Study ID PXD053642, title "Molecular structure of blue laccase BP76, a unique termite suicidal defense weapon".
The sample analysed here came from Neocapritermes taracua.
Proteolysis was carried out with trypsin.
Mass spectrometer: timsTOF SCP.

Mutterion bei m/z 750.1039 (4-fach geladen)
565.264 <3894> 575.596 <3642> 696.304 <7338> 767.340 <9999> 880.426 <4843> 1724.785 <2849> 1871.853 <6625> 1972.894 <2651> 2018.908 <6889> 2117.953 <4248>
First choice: PASDLHHPFHLHGYDFFVIAMDQFR
How sure: 90%
Also possible: nothing close
Mods: none; Elemental formula: C141H193N37O35S; Calculated mass: 2996.4181 Da; Error: -10.5 ppm; Matched intensity: 95%; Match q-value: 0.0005; From protein: Laccase BP76 (A0A0S3AND7); Neutral mass: 2996.386 Da; Peptide ends: one end was not made by the enzyme
What each peak is:
767.340: y6
696.304: y5
2018.908: b17
1871.853: b16
880.426: y7
2117.953: b18
565.264: y4
575.596: b15^3
1724.785: b15